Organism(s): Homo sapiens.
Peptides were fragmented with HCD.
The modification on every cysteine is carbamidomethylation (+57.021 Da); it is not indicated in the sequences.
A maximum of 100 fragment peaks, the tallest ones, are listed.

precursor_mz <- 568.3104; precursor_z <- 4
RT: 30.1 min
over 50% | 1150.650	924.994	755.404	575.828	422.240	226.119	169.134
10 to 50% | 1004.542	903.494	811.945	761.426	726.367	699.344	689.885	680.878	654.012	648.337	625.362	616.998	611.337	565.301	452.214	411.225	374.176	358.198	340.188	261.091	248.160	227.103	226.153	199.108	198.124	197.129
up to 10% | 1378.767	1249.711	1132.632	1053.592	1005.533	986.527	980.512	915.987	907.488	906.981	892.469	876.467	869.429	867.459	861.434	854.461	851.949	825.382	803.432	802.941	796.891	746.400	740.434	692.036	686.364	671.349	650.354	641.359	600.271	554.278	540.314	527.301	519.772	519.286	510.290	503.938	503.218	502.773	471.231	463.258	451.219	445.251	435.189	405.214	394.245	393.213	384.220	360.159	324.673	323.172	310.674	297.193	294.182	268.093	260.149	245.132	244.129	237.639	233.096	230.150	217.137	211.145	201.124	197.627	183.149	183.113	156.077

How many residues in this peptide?
20 residues long.

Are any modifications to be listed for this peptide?
Negative.

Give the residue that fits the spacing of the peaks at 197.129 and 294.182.
Difference 97.053, in line with proline (P) (residue mass 97.053).

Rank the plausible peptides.
PVPQPEIMEVPKAKDTVYTK
Reliability: very strong

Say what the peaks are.
575.83 = y10++, 226.12 = internal PQ, 169.13 = a2, 924.99 = y16++, 1150.65 = y10, 755.40 = y13++, 422.24 = b4, 811.95 = y14++, 227.10 = internal PE, 197.13 = b2, 689.89 = y12++, 648.34 = b6, 625.36 = y11++, 261.09 = internal ME, 452.21 = internal PQPE, 617.00 = y16+++, 198.12 = internal PQ-CO, 340.19 = internal PEI, 248.16 = y2, 199.11 = internal PE-CO, 611.34 = y5, 411.23 = y3, 761.43 = b7, 565.30 = internal PQPEI, 726.37 = y6, 374.18 = internal EIM, 680.88 = y12-H2O++, 699.34 = internal PEIMEV, 600.27 = internal PEIME, 201.12 = internal TV, 245.13 = internal IM, 876.47 = y15++, 854.46 = y7, 692.04 = y18+++, 294.18 = b3, 217.14 = internal IM-CO, 915.99 = y16-H2O++, 384.22 = y10+++, 1053.59 = y9, 527.30 = y9++, 360.16 = internal MEV, 1249.71 = y11, 233.10 = internal ME-CO, 503.94 = y13+++, 1132.63 = y10-H2O, 244.13 = internal KD, 802.94 = y14-H2O++, 907.49 = y8-H2O, 746.40 = y13-H2O++, 405.21 = b4-NH3, 471.23 = internal PEIM, 1378.77 = y12, 393.21 = y3-H2O, 641.36 = internal PKAKDT, 540.31 = internal PKAKD, 867.46 = y15-H2O++, 394.25 = a4, 230.15 = y2-H2O, 803.43 = y14-NH3++, 503.22 = internal EIME, 463.26 = y8++, 183.11 = internal TV-H2O, 892.47 = b8, 980.51 = y17-NH3++, 297.19 = internal PKA, 323.17 = internal PQP, 510.29 = y4